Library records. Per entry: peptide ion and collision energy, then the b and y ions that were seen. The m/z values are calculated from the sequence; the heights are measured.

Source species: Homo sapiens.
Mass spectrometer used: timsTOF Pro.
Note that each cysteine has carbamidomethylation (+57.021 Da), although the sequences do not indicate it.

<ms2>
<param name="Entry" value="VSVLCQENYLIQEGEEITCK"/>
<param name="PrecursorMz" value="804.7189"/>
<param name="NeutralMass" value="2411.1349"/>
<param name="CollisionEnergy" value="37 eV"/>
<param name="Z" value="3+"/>
<mz_values>286.176 390.184 408.191 521.275 547.245 559.291 650.318 687.349 779.360 836.382 930.435 965.424 1093.483 1093.498 1206.567 1206.582 1319.651 1319.666</mz_values>
<intensity_values>967 536 698 536 691 520 455 349 617 983 561 617 244 577 211 609 211 999</intensity_values>
<ion>"b3" "y6^2+" "y3" "y4" "y9^2+" "b5" "y5" "b6" "y6" "y7" "b8" "y8" "y9" "b9" "y10" "b10" "y11" "b11"</ion>
</ms2>

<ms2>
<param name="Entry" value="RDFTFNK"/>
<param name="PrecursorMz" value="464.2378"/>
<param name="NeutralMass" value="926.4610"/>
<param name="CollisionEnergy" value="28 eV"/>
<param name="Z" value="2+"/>
<mz_values>261.156 272.135 408.224 419.204 520.251 667.320 771.367 781.363</mz_values>
<intensity_values>349 447 207 179 549 515 376 999</intensity_values>
<ion>"y2" "b2" "y3" "b3" "b4" "b5" "y6" "b6"</ion>
</ms2>

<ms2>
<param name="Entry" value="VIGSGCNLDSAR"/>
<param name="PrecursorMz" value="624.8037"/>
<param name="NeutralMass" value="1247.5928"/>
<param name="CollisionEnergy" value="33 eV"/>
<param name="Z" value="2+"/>
<mz_values>213.160 246.156 270.181 333.188 357.213 414.235 448.215 561.299 574.265 675.342 688.308 801.392 835.373 892.394 916.419 979.426 1036.448 1149.532</mz_values>
<intensity_values>19 23 40 119 46 16 48 130 9 172 27 15 107 164 21 150 999 71</intensity_values>
<ion>"b2" "y2" "b3" "y3" "b4" "b5" "y4" "y5" "b6" "y6" "b7" "b8" "y7" "y8" "b9" "y9" "y10" "y11"</ion>
</ms2>

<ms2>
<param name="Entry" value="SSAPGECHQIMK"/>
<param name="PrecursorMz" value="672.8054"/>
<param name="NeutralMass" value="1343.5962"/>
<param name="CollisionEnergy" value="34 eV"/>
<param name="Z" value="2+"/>
<mz_values>519.296 656.355 816.385 954.373 1002.450 1099.502 1170.539</mz_values>
<intensity_values>389 485 566 691 602 999 698</intensity_values>
<ion>"y4" "y5" "y6" "b9" "y8" "y9" "y10"</ion>
</ms2>

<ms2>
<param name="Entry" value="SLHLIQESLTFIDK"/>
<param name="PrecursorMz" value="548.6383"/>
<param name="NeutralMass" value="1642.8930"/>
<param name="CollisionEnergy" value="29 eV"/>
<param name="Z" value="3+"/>
<mz_values>338.182 375.224 411.229 451.266 522.292 561.811 564.350 623.340 692.409 736.424 821.452 823.456 908.484 952.499</mz_values>
<intensity_values>877 432 541 503 348 677 619 200 458 999 651 380 425 748</intensity_values>
<ion>"b3" "y3" "b7^2+" "b4" "y4" "b10^2+" "b5" "y5" "b6" "y6" "b7" "y7" "b8" "y8"</ion>
</ms2>

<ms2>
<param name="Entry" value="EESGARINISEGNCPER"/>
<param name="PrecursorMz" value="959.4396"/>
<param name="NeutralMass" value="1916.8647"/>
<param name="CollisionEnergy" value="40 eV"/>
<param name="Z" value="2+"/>
<mz_values>304.162 401.214 403.146 675.288 732.309 861.352 948.384 1061.468 1175.511</mz_values>
<intensity_values>988 876 999 864 584 382 977 674 471</intensity_values>
<ion>"y2" "y3" "b4" "y5" "y6" "y7" "y8" "y9" "y10"</ion>
</ms2>

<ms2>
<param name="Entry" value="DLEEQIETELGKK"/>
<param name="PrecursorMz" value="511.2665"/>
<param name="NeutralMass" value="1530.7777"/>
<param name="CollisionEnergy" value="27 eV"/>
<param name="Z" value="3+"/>
<mz_values>332.229 445.313 459.269 574.356 587.819 652.341 675.404 728.346 804.446 917.530 1045.589 1087.479</mz_values>
<intensity_values>529 470 783 600 790 810 751 744 908 999 294 450</intensity_values>
<ion>"y3" "y4" "y8^2+" "y5" "y10^2+" "y11^2+" "y6" "b6" "y7" "y8" "y9" "b9"</ion>
</ms2>

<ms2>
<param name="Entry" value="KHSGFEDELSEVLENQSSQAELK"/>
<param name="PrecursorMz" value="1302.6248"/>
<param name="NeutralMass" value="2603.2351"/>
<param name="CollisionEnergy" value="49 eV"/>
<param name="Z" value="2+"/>
<mz_values>353.193 686.326 890.458 1004.501 1133.543</mz_values>
<intensity_values>478 799 999 678 964</intensity_values>
<ion>"b3" "b6" "y8" "y9" "y10"</ion>
</ms2>

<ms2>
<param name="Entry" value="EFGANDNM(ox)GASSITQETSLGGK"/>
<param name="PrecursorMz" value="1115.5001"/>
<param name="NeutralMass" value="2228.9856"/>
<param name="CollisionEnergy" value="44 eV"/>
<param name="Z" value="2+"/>
<mz_values>405.177 461.272 562.320 691.362 748.290 819.421 895.325 920.468 1023.384 1033.552 1120.584 1207.616 1335.675</mz_values>
<intensity_values>957 831 999 862 494 662 652 883 620 526 452 610 883</intensity_values>
<ion>"b4" "y5" "y6" "y7" "b7" "y8" "b8" "y9" "b10" "y10" "y11" "y12" "y14"</ion>
</ms2>

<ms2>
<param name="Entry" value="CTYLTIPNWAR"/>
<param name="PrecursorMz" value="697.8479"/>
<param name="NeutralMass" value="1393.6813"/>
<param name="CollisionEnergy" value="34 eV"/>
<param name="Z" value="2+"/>
<mz_values>546.278 639.281 643.331 752.365 756.415 849.417 1149.540</mz_values>
<intensity_values>663 649 492 432 425 999 395</intensity_values>
<ion>"y4" "b5" "y5" "b6" "y6" "b7" "b9"</ion>
</ms2>

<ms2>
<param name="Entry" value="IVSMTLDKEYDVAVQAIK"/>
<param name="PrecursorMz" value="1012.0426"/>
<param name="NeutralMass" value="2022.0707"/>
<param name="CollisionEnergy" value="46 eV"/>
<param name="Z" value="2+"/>
<mz_values>331.234 459.293 558.361 629.398 760.391 843.493 1017.529 1135.599 1263.694</mz_values>
<intensity_values>406 834 582 659 999 834 296 549 615</intensity_values>
<ion>"y3" "y4" "y5" "y6" "b7" "y8" "b9" "y10" "y11"</ion>
</ms2>

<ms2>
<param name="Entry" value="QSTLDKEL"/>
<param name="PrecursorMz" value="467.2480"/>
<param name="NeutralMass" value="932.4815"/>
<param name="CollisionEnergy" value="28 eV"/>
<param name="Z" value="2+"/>
<mz_values>317.146 389.239 430.230 504.266 545.257 617.350 673.352 718.398 805.430</mz_values>
<intensity_values>443 382 438 802 359 999 326 449 421</intensity_values>
<ion>"b3" "y3" "b4" "y4" "b5" "y5" "b6" "y6" "y7"</ion>
</ms2>

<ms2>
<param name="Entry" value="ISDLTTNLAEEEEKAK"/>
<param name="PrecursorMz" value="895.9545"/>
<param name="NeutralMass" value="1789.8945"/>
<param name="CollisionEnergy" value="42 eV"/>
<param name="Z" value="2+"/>
<mz_values>201.123 218.150 316.150 346.245 429.234 475.287 530.282 604.330 631.330 733.373 745.373 858.457 862.415 929.494 933.452 1046.536 1058.536 1160.579 1187.579 1261.627 1362.675 1573.759 1590.786 1677.818</mz_values>
<intensity_values>295 343 490 280 382 322 334 337 430 247 334 626 325 271 999 394 250 313 196 153 502 180 208 214</intensity_values>
<ion>"b2" "y2" "b3" "y3" "b4" "y4" "b5" "y5" "b6" "y6" "b7" "b8" "y7" "b9" "y8" "y9" "b10" "y10" "b11" "y11" "y12" "b14" "y14" "y15"</ion>
</ms2>